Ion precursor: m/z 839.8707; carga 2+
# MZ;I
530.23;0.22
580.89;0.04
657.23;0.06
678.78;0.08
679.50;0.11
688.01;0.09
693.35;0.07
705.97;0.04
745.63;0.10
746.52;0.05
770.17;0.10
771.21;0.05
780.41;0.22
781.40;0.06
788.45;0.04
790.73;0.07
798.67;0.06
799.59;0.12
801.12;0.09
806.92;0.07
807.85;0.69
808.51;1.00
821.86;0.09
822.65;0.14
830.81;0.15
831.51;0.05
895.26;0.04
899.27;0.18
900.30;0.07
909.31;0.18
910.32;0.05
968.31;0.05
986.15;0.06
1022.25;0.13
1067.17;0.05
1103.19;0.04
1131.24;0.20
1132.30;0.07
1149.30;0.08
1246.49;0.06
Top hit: (ac)-M(ox)DQSHLESYPTGQK
Conf.: almost certain, 99%
Modifications: acetylation on the N-terminus and oxidation on M1
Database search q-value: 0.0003
From protein: Tumor protein D52-like 3 (Trpd52l3, Q9CQ14)
Position in protein: 1-14
Precursor neutral mass: 1677.727 Da
Residues whose order the peaks leave open: Q3-H5, P10-K14
Peak annotations: y5 (530.23) | b5 (657.23) | y12-H2O++ (678.78) | y12++ (688.01) | y6 (693.35) | y13++ (745.63) | b6 (770.17) | b6 M+1 (771.21) | y7 (780.41) | y7 M+1 (781.40) | prec-H2O++ (830.81) | b7 (899.27) | b7 M+1 (900.30) | y8 (909.31) | y8 M+1 (910.32) | b8-H2O (968.31) | b8 (986.15) | y9 (1022.25) | b9-H2O (1131.24) | b9 (1149.30)

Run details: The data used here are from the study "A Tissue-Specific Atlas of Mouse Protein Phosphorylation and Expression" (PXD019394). The sample was prepared from Mus musculus. Experimental condition: run type: fraction series; material: testis; extract: phosphopeptides, SCX-IMAC enrichment; fraction: 6. The protease used was trypsin. Fragmentation was carried out by CID, with LTQ Orbitrap as the instrument. Low-resolution MS/MS; allow 0.5 m/z on fragment masses.